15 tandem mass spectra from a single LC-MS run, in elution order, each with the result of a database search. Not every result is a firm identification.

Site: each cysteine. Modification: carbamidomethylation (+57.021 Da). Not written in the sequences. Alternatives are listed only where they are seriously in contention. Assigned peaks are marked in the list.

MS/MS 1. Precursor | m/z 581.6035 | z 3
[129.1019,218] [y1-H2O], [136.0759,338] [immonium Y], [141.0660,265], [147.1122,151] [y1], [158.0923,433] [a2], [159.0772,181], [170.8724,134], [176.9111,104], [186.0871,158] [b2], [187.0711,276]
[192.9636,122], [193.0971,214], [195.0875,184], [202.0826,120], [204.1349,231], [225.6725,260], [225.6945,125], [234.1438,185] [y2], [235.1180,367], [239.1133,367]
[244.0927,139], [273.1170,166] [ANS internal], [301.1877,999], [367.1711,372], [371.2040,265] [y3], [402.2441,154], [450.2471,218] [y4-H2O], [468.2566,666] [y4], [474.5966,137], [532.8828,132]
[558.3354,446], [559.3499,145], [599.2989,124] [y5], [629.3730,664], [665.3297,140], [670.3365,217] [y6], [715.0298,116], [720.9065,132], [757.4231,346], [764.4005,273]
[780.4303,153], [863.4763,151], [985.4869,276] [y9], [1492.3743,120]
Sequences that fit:
  NANSAYHDTVAMPHSK [very strong, 99%]
Molecular formula: C73H111N23O25S
Observed mass: 1741.789 Da

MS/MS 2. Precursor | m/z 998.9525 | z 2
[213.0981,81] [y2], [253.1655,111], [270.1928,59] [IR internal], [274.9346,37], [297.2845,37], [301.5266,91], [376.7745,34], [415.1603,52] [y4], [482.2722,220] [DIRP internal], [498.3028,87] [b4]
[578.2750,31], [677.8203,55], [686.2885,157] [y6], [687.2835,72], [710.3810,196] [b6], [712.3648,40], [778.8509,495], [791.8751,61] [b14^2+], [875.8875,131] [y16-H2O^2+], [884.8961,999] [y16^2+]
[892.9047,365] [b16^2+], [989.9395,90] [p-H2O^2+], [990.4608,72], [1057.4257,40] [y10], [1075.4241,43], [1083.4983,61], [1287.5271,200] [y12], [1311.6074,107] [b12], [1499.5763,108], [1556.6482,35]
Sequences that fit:
  IDIRPDTEQGADRDSDHG [strong, 90%]
Molecular formula: C79H125N27O34
Observed mass: 1995.890 Da

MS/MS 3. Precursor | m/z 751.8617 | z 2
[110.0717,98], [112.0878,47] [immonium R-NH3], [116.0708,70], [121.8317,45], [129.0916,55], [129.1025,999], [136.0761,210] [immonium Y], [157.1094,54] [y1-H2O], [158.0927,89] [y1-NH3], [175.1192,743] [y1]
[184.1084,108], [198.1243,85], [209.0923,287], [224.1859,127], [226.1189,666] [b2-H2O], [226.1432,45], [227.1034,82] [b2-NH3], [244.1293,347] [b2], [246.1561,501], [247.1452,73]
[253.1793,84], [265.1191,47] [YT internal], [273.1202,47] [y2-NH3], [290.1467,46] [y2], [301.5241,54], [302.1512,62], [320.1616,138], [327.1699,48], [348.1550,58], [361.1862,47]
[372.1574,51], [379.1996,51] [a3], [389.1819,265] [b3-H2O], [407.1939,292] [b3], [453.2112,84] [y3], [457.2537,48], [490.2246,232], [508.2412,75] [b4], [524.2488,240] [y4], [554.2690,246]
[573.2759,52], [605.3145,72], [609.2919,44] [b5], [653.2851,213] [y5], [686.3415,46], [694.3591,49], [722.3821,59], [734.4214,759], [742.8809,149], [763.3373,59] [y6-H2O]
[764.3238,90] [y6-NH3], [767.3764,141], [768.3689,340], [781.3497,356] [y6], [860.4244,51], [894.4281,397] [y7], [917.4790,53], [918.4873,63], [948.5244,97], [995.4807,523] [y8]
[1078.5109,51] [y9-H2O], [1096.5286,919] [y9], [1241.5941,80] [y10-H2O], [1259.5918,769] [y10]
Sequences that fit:
  DKYTTLQEAYDR [very strong, 99%]
Molecular formula: C65H99N17O24
Observed mass: 1501.709 Da

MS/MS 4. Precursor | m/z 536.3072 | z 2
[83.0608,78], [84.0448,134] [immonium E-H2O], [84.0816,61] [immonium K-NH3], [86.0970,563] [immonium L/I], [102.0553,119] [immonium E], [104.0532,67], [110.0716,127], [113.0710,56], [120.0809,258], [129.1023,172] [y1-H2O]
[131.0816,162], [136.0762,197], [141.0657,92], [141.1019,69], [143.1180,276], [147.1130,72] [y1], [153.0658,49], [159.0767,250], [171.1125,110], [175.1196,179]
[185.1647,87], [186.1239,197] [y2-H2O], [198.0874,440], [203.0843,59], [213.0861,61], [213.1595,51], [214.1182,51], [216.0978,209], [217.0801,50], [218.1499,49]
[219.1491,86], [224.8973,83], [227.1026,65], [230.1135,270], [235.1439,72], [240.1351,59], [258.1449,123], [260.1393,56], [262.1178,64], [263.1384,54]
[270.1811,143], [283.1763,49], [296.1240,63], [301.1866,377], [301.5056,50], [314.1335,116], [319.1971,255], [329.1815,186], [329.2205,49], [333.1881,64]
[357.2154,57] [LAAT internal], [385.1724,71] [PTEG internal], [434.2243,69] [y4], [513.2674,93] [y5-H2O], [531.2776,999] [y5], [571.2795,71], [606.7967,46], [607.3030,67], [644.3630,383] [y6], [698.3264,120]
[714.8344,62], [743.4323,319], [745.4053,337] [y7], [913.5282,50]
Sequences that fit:
  ALAATIPTEGK [strong, 90%]
Molecular formula: C47H82N12O16
Observed mass: 1070.600 Da

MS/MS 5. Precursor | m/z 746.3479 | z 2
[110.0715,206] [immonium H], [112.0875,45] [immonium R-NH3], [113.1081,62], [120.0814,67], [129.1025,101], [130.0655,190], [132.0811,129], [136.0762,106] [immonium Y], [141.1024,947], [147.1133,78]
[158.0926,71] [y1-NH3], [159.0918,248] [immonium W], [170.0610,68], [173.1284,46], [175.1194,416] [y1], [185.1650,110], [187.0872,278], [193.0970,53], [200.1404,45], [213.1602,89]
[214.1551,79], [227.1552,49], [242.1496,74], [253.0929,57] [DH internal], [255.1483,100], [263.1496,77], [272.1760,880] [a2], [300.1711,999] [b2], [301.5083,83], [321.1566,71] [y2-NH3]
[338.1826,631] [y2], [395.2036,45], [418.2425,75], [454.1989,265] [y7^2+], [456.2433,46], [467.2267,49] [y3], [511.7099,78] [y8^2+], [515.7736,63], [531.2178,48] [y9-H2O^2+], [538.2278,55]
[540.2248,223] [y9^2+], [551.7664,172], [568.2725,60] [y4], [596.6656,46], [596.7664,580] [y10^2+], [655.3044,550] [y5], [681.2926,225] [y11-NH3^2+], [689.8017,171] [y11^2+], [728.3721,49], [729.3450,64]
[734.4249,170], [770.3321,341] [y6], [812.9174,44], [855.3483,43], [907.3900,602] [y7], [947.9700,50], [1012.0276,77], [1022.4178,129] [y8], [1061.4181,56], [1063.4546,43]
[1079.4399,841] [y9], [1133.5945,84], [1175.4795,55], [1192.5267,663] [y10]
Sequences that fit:
  LWLGDHDSTEYR [very strong, 99%]
Molecular formula: C66H94N18O22
Observed mass: 1490.681 Da

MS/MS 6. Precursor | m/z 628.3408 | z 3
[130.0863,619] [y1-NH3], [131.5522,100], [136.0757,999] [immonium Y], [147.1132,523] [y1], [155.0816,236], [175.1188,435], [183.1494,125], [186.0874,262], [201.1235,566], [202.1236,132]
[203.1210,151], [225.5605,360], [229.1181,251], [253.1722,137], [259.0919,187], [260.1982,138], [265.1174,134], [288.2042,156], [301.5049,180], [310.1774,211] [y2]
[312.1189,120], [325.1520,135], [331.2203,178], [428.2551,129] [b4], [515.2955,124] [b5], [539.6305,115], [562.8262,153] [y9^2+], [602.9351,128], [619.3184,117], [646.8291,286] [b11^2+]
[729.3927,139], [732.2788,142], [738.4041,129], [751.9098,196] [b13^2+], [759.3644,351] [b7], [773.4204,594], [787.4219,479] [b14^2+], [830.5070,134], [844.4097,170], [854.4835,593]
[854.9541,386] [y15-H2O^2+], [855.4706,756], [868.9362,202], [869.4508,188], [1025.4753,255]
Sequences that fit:
  RIGTSEDTYIRPLAYK [strong, 90%]
Molecular formula: C84H135N23O26
Observed mass: 1882.001 Da

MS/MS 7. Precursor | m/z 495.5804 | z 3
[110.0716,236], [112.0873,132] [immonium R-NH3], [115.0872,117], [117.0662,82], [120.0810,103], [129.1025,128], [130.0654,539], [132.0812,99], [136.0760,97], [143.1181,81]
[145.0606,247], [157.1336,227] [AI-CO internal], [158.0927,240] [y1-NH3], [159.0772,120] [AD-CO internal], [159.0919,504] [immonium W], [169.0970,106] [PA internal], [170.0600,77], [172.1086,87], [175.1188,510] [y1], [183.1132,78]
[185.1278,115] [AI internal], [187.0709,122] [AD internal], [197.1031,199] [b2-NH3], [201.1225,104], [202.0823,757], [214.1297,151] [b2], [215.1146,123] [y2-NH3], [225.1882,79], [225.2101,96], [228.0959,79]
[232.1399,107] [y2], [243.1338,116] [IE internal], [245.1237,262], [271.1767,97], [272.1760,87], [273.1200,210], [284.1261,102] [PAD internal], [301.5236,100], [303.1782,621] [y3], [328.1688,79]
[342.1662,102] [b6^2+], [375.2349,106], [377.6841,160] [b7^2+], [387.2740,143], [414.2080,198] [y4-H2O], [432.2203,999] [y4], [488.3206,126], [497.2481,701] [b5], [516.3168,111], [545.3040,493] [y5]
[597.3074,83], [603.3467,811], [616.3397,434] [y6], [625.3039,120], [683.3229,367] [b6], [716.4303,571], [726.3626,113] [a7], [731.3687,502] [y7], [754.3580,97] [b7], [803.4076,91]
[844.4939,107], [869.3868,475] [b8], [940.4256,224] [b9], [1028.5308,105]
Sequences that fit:
  GRPADWADAIEAGR [very strong, 99%]
Molecular formula: C63H97N21O21
Observed mass: 1483.719 Da

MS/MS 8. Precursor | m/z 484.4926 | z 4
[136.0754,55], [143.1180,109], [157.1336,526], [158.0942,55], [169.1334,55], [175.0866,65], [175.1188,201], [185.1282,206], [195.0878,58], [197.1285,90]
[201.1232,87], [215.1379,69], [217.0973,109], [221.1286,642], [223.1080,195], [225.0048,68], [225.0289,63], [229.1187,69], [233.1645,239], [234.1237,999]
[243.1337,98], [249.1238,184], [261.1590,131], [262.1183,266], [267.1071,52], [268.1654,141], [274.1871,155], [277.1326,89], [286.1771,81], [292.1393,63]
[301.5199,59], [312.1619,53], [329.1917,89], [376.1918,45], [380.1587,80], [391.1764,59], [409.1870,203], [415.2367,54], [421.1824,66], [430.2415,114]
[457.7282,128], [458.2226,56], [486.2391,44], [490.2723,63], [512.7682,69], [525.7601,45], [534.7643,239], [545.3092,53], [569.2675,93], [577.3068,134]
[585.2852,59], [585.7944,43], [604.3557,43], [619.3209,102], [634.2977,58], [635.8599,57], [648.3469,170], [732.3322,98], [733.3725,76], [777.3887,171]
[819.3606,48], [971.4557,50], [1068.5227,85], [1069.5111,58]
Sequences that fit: no peptide assigned
Observed mass: 1933.941 Da

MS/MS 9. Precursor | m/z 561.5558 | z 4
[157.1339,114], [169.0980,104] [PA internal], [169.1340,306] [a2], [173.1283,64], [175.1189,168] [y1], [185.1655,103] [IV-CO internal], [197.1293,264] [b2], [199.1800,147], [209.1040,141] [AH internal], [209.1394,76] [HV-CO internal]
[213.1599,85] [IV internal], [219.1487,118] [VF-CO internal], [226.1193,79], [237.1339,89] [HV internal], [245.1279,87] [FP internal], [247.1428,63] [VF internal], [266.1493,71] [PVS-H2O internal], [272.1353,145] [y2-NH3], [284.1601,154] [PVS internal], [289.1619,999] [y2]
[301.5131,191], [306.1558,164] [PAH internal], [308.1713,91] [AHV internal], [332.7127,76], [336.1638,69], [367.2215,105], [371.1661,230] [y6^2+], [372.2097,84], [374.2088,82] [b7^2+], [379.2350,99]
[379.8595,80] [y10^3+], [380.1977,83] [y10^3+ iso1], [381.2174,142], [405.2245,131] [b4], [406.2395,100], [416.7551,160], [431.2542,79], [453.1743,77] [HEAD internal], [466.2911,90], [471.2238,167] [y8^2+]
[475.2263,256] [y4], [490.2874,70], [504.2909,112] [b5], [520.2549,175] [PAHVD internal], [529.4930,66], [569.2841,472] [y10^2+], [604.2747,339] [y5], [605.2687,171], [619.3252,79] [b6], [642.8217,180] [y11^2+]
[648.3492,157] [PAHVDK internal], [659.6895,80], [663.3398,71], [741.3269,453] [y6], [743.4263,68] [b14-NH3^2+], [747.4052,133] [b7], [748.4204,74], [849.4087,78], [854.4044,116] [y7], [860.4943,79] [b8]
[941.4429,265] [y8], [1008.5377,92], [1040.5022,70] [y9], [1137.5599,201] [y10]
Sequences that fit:
  VPAHVDKIVFPVSIHEADNR [very strong, 99%]
Molecular formula: C101H159N29O29
Observed mass: 2242.194 Da

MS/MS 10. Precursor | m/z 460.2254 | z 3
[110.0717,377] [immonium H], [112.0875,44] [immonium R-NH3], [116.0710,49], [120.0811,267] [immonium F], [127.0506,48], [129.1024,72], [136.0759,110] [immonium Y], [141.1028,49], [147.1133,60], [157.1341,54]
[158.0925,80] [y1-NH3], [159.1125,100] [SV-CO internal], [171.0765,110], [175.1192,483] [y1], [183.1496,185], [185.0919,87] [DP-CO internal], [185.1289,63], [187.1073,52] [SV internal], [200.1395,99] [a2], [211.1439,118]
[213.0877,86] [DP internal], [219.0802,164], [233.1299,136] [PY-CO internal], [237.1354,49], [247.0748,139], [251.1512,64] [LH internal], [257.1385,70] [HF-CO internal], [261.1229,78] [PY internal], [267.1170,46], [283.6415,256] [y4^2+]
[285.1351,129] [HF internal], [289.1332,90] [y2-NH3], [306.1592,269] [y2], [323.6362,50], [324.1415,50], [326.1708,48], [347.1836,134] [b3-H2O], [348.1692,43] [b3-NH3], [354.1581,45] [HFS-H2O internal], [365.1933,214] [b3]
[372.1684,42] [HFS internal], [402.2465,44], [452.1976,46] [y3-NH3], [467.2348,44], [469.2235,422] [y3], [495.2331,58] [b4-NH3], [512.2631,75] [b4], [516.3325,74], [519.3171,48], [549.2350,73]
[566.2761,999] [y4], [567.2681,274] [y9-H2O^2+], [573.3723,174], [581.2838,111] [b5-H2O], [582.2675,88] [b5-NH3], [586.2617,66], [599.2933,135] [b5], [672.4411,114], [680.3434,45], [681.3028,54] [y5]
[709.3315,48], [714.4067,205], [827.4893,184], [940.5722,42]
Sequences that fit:
  NLHFSVDPYMR [very strong, 99%]
Molecular formula: C62H91N17O17S
Observed mass: 1377.654 Da

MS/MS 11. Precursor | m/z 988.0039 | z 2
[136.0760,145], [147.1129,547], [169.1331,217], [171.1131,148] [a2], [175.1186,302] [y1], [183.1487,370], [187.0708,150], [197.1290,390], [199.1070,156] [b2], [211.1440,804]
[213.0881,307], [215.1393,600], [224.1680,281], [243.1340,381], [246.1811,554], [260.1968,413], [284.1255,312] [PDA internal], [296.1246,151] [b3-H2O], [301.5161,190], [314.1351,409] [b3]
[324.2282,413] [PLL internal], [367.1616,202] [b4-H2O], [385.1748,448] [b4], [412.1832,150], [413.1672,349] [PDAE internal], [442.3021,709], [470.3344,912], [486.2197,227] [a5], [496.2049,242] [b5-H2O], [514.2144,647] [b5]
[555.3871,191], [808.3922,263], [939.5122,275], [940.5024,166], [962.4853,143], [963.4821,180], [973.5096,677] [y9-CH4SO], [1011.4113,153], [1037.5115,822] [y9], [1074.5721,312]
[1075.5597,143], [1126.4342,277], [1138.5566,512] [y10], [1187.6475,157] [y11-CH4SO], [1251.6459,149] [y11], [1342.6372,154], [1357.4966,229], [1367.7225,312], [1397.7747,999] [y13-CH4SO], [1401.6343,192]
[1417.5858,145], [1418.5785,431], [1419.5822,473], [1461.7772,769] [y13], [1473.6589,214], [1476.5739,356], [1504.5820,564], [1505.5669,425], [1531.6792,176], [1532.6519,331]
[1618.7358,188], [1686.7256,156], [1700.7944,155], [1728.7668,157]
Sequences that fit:
  TPDAEPLLTPAEVATM(ox)FR [strong, 90%]
Molecular formula: C87H139N21O29S
Observed mass: 1973.993 Da

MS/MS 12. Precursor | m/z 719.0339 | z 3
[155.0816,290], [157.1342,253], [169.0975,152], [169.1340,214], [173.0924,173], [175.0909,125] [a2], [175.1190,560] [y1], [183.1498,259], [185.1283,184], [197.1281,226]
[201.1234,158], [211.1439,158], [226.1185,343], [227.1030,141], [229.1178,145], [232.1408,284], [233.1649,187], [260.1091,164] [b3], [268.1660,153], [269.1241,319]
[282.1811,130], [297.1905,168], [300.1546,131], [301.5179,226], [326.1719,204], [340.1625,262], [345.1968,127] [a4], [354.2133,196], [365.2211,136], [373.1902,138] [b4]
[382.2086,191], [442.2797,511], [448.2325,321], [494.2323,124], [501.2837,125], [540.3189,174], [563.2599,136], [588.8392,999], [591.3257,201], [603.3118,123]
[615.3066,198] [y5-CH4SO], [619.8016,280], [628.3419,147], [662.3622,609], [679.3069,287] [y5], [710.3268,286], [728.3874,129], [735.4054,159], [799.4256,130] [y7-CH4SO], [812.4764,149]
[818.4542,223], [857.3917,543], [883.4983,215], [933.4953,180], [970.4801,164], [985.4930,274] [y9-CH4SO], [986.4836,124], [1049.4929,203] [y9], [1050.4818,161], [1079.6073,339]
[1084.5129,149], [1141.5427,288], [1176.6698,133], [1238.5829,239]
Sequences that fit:
  AMGIAPLPQNLGEAIDLM(ox)ER [strong, 90%]
Molecular formula: C92H155N25O30S2
Observed mass: 2154.080 Da

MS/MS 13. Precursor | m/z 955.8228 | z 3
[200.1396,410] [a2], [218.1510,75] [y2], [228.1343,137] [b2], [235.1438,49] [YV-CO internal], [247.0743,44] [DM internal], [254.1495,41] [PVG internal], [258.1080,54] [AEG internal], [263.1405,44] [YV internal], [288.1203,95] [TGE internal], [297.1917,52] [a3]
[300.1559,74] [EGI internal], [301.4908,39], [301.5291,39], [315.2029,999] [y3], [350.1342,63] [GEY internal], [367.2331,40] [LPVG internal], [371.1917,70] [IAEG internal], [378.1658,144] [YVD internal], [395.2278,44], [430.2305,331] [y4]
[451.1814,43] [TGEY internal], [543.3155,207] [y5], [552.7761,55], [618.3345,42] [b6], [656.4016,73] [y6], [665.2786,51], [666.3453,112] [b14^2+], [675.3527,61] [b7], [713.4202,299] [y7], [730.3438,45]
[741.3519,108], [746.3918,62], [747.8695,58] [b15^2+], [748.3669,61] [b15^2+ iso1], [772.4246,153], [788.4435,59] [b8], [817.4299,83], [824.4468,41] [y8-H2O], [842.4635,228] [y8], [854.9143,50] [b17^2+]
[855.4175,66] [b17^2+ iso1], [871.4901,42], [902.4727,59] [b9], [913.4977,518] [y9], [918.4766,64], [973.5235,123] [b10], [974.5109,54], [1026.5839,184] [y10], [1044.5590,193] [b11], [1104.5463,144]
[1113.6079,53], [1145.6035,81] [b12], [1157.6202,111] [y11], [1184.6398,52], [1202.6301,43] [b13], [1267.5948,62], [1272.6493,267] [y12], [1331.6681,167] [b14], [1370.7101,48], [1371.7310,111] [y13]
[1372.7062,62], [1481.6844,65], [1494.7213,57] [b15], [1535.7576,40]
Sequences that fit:
  NLPVGHGLNAATGEYVDMIAEGIIDPAK [very strong, 99%]
Molecular formula: C126H201N33O41S
Observed mass: 2864.447 Da

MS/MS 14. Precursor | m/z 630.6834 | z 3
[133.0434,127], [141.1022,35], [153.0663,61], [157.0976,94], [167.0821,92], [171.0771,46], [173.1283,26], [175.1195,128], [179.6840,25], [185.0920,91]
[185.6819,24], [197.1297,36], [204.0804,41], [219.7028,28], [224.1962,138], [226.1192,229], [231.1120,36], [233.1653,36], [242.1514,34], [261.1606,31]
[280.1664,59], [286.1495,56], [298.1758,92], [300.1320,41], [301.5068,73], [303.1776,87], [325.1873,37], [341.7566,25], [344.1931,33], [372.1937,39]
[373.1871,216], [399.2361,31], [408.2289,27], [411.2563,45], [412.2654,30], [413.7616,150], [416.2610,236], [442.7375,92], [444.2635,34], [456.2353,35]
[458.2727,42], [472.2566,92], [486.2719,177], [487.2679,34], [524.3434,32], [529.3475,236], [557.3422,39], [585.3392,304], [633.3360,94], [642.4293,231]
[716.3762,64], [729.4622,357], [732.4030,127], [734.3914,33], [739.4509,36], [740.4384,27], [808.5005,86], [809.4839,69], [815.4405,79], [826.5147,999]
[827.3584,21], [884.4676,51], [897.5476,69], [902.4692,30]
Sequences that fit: not identified
Observed mass: 1889.028 Da

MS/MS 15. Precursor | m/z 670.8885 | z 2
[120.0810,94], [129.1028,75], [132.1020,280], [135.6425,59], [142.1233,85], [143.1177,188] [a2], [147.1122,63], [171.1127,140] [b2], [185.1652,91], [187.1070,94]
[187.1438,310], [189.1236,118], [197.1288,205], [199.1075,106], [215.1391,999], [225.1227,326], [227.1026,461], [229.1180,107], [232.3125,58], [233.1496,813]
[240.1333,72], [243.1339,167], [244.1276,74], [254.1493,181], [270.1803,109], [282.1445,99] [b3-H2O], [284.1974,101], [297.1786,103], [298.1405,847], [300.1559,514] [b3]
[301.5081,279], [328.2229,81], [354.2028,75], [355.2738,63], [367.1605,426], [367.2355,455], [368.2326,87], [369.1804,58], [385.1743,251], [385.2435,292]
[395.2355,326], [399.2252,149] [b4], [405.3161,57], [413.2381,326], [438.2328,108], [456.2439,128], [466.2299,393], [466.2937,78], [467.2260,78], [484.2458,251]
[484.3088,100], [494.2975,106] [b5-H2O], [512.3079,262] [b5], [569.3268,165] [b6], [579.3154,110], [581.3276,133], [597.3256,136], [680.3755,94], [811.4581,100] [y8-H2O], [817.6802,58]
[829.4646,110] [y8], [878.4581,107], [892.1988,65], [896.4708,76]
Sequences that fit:
  AVEVLGRAGVDVR [very weak, 25%]
Observed mass: 1339.762 Da

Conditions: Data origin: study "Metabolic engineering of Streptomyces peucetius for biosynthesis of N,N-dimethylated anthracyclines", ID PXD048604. The sample derives from Streptomyces peucetius subsp. caesius. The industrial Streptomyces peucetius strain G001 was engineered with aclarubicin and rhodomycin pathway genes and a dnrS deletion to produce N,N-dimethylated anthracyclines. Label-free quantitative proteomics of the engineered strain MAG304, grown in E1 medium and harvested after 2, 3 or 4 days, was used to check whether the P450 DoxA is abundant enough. Enzyme used for proteolysis: trypsin. Tandem mass spectra were obtained on Q Exactive HF by means of HCD fragmentation.